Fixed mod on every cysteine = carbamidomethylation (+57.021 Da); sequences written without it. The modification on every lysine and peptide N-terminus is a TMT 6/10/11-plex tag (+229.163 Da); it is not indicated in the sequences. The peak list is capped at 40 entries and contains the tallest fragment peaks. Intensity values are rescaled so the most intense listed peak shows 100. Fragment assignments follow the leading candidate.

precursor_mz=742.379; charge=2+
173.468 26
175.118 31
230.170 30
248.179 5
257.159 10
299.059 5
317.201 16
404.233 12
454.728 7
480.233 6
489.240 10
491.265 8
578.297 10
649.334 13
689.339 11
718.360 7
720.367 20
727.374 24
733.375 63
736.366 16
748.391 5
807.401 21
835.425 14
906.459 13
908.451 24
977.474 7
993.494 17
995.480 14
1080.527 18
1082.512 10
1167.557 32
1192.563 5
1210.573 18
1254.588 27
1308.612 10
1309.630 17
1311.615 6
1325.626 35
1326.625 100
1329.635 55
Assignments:
175.12: y1 +R
748.39: y7
835.43: y8 +S
906.46: y9 +A
993.49: y10 +S
1080.53: y11 +S
1167.56: y12 +S
317.20: b1 +S
404.23: b2 +S
491.27: b3 +S
578.30: b4 +S
649.33: b5 +A
736.37: b6 +S
807.40: b7 +A
908.45: b8 +T
995.48: b9 +S
1082.51: b10 +S
1210.57: b11 +Q
1309.63: b12 +V
257.16: y2-NH3
718.36: b6-H2O
977.47: b9-H2O
1192.56: b11-H2O
733.38: prec-H2O++
230.17: tag ion
Likeliest peptide: SSSSASATSSQVR (prob. 99%)
Elemental formula: C55[13C]4H103N18[15N]O25
Explained intensity: 55%
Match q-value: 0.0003
Source protein: ubiquitinyl hydrolase 1 (CTHT_0063590, G0SEF8)
Location: 499-511
Taxon: Chaetomium thermophilum
Observed mass: 1482.743 Da

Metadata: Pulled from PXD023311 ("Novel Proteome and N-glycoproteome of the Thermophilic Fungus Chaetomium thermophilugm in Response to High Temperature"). The origin of the sample is Thermochaetoides thermophila. Experimental condition: strain: CGMCC 3.17990; material: mycelium; medium: CCM medium; time: 3 days growth; temperature: 30, 50 and 55 °C mixed in one TMT set; fraction: 18. Protease used: trypsin. The instrument was Q Exactive Plus, and the fragmentation method was HCD.